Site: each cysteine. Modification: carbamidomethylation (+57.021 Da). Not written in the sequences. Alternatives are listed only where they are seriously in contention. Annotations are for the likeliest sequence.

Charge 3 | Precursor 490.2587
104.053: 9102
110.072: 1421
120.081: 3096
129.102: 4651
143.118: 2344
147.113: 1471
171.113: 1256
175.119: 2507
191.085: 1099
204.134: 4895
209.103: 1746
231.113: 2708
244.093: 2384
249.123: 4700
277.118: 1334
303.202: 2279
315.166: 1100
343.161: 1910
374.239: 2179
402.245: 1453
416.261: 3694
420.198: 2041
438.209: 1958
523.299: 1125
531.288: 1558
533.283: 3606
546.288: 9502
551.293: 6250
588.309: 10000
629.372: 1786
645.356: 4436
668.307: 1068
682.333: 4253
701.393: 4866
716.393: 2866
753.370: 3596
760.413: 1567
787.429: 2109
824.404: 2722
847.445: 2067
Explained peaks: {"546.288": "y6", "104.053": "immonium M", "551.293": "b6", "204.134": "y2", "129.102": "y1-H2O", "645.356": "y7", "682.333": "b7", "533.283": "b6-H2O", "753.370": "b8", "716.393": "y8", "824.404": "b9", "244.093": "internal-GDA", "143.118": "internal-AV-CO", "303.202": "y3", "374.239": "y4", "787.429": "y9", "420.198": "b5-H2O", "438.209": "b5", "343.161": "internal-AVGD", "209.103": "b2", "147.113": "y1", "110.072": "immonium H", "171.113": "internal-AV", "523.299": "a6"}
Proposed peptides:
1. AHGATIMAAVGDAVGK - very strong, 99%
Formula: C62H105N19O20S | Monoisotopic mass: 1467.7504 Da | Share of listed intensity explained: 64% | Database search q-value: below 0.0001 | Source protein: Globin domain-containing protein (LOC127357144, A0A8P4KR17) | Location: 73-88

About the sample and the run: Biological source: Dicentrarchus labrax. Recorded for this sample: material: liver; time: 85 days of feeding. The protease here was trypsin. MS used: Q Exactive.